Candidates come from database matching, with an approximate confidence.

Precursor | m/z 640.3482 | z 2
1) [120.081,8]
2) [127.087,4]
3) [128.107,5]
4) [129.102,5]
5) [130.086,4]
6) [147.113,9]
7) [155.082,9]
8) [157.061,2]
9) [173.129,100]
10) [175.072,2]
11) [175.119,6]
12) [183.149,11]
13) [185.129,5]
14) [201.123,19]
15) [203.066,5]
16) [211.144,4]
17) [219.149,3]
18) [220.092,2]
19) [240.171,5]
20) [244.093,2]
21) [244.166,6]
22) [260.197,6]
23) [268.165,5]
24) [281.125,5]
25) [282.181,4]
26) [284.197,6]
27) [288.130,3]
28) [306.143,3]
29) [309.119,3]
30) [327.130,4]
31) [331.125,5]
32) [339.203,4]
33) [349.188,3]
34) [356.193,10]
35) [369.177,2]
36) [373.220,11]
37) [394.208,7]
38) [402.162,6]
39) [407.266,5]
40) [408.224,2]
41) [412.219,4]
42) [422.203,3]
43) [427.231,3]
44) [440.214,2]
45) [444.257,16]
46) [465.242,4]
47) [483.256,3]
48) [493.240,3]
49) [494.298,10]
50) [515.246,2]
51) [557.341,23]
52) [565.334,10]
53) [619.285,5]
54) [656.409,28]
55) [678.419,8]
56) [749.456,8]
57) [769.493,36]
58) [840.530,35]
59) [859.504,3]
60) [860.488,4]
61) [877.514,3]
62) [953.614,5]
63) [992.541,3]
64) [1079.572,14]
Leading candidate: SISDQALASFIK, 0.99
Modifications: none; Molecular formula: C57H94N14O19; Mass error: -0.1 ppm; Intensity explained: 43%; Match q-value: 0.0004; Measured neutral mass: 1278.682 Da
Annotated peaks:
173.129	a2
201.123	b2
1079.572	y10
565.334	y5
494.298	y4
147.113	y1
120.081	Imm-F
749.456	y7
678.419	y6
402.162	int. SDQA
260.197	y2
331.125	int. SDQ
407.266	y3
129.102	y1-H2O
130.086	y1-NH3
860.488	y8-NH3
306.143	int. ASF
877.514	y8
859.504	y8-H2O
992.541	y9

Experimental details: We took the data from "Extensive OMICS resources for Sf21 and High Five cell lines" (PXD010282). Organisms in this study: Spodoptera frugiperda and Trichoplusia ni. The sample: strain: Sf21; material: cells; extract: tryptic peptides, high pH reversed-phase prefractionated; method: MaxQuant Andromeda peak list, HCD FTMS. For digestion, trypsin was used. Multiply charged fragments may be listed at their singly charged m/z, since the data were charge-deconvoluted.